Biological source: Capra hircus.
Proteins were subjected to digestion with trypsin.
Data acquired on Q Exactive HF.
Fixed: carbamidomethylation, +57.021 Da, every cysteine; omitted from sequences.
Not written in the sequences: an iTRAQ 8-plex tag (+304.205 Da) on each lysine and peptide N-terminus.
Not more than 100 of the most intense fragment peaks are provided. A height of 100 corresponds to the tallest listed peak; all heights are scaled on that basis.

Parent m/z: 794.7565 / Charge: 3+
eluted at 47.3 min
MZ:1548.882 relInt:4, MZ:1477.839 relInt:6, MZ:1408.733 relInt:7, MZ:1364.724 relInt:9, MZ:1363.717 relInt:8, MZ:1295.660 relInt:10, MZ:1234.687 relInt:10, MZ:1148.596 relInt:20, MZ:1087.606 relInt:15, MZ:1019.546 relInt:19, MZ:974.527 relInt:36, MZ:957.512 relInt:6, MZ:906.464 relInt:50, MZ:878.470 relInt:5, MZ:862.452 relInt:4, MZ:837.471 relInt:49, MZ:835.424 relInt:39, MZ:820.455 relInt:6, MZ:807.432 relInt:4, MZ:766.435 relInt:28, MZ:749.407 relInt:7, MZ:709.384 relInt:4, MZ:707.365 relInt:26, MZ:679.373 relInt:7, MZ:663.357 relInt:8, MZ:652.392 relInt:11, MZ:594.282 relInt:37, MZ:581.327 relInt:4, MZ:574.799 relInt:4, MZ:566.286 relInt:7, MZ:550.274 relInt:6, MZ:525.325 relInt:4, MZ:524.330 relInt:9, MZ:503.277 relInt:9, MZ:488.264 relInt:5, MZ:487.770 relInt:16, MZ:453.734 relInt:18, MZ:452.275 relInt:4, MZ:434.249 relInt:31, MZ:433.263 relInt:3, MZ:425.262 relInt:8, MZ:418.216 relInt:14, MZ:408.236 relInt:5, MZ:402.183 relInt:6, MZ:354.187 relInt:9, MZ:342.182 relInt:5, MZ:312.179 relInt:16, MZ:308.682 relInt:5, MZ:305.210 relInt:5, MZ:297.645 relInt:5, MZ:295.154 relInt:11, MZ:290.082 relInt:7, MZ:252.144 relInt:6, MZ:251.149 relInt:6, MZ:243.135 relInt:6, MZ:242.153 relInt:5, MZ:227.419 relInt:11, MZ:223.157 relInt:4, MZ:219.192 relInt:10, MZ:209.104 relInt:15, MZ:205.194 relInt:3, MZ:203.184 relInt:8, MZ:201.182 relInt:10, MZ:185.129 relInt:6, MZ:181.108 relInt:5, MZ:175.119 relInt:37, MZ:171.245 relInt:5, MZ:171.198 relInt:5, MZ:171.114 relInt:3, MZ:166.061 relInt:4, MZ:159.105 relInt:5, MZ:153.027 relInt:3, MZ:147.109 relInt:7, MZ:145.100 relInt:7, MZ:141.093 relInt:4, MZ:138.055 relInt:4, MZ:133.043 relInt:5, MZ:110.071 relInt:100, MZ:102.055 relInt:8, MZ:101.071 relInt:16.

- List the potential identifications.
  ECLQALEFLHANQVIHR [very strong]

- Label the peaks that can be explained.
  101.071: imm. Q; 102.055: imm. E; 110.071: imm. H; 133.043: imm. C(cam); 175.119: y1; 181.108: internal HA-CO; 185.129: internal AL; 209.104: internal HA; 223.157: internal LH-CO; 243.135: internal LE; 251.149: internal LH; 295.154: y2-NH3; 305.210: intact tag; 312.179: y2; 402.183: internal CLQ; 408.236: y3-NH3; 425.262: y3; 434.249: b1; 487.770: y8 2+; 524.330: y4; 566.286: a2; 594.282: b2; 652.392: y5; 679.373: a3; 707.365: b3; 749.407: y6-NH3; 766.435: y6; 807.432: a4; 820.455: y7-NH3; 835.424: b4; 837.471: y7; 878.470: a5; 906.464: b5; 957.512: y8-NH3; 974.527: y8; 1019.546: b6; 1087.606: y9; 1148.596: b7; 1234.687: y10; 1295.660: b8; 1363.717: y11; 1364.724: y11 isotope; 1408.733: b9

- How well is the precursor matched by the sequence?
  Referenced to the computed m/z of 794.7600, the error is -4.4 ppm.

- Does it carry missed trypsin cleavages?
  It has none.

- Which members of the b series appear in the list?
  b1, b2, b3, b4, b5, b6, b7, b8 and b9.

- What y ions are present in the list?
  y1, y2, y3, y4, y5, y6, y7, y8, y9, y10 and y11.